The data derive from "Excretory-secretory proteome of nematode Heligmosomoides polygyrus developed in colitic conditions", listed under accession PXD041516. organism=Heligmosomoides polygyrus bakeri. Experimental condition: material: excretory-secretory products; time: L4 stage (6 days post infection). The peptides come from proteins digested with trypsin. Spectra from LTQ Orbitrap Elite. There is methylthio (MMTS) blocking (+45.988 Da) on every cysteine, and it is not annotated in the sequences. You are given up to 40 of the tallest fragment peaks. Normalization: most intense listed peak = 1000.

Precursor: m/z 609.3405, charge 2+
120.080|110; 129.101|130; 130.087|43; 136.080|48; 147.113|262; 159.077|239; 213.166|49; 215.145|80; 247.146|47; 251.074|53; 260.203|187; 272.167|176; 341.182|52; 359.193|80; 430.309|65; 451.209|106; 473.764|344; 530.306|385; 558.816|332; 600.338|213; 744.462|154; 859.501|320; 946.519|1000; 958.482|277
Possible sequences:
1. TGLSDADKAVLK	secure, 99%
Chemical formula: C52H92N14O19
Mass error: +0.1 ppm
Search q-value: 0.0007
Species: Heligmosomoides polygyrus
Precursor neutral mass: 1216.666 Da
Termini: one end was not made by the enzyme
Labelled peaks: 129.101 y1-H2O | 130.087 y1-NH3 | 147.113 y1 | 159.077 b2 | 341.182 b4-H2O | 359.193 b4 | 473.764 y9^2 | 530.306 y10^2 | 558.816 y11^2 | 600.338 prec-H2O^2 | 744.462 y7 | 946.519 y9 | 958.482 b10